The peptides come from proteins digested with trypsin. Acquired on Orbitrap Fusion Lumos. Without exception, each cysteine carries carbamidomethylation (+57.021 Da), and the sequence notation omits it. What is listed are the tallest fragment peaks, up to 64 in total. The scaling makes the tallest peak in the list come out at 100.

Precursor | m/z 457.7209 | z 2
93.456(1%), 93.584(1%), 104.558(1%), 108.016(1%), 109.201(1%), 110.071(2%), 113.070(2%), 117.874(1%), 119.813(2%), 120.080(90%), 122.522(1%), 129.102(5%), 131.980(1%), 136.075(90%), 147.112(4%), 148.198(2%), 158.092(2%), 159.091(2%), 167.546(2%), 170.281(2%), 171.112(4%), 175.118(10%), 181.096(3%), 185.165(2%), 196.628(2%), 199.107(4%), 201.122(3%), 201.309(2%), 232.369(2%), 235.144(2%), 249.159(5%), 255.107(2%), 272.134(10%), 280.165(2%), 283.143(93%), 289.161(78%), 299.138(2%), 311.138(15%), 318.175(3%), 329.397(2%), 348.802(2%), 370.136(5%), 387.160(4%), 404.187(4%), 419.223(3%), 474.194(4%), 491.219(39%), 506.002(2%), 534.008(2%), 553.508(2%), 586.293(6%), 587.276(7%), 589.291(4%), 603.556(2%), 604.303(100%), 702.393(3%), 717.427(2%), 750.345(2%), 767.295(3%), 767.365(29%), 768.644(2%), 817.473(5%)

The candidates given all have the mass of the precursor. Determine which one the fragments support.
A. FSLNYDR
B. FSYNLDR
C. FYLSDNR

Option C: FYLSDNR. Matched b and y ions per candidate: 2 for A, 2 for B and 7 for C.

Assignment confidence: 99%
Annotation:
mz,ion
120.080,imm(F)
136.075,imm(Y)
158.092,y1-NH3
175.118,y1
201.122,int. LS
272.134,y2-NH3
283.143,a2
289.161,y2
311.138,b2
387.160,y3-NH3
404.187,y3
474.194,y4-NH3
491.219,y4
586.293,y5-H2O
587.276,y5-NH3
604.303,y5
750.345,y6-NH3
767.365,y6